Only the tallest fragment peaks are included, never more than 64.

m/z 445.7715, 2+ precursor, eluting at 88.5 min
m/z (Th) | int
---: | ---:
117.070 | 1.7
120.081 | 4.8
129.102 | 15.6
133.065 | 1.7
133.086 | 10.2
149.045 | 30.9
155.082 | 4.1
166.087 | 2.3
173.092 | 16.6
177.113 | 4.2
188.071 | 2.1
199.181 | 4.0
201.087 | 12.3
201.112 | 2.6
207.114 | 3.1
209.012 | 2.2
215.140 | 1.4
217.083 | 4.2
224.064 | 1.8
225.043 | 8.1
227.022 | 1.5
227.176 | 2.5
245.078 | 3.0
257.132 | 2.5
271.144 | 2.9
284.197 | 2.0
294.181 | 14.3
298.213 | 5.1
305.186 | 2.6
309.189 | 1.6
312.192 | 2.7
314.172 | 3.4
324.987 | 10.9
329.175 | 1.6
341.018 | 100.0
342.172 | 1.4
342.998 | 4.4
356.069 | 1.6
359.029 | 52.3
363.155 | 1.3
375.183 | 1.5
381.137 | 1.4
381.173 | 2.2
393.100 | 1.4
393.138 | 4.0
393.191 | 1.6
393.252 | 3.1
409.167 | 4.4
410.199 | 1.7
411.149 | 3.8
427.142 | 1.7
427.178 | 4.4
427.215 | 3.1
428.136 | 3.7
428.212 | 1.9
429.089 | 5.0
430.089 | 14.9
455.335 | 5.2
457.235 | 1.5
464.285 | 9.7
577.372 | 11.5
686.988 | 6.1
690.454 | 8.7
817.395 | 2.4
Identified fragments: 166.087 [y(1) +F], 294.181 [y(2) +K], 393.252 [y(3) +V], 464.285 [y(4) +A], 577.372 [y(5) +L], 690.454 [y(6) +I], 201.087 [b(2) +AE], 314.172 [b(3) +I], 173.092 [a(2)], 120.081 [imm F]
What it could be:
1. AEILAVKF, probability 0.90
2. AELIAVFK, probability 0.05
Modified residues: none; Chemical formula: C43H71N9O11; Calculated mass: 889.5273 Da; Matched intensity: 19%; Backbone bonds with an ion: 6 of 7; From protein: 52 kDa repressor of the inhibitor of the protein kinase (THAP12, O43422); Residues: 303-310; Protein's organism: Homo sapiens; Order not fixed by the main ion series: A1-E2

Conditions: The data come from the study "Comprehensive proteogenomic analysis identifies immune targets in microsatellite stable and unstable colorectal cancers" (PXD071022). Origin (species): Homo sapiens. The sample: material: primary tumor tissue (large intestine); clinical group: colorectal adenocarcinoma; extract: HLA class I peptides (W6/32 immunoprecipitation). Undigested sample; no protease applied. Data acquired on Orbitrap Ascend.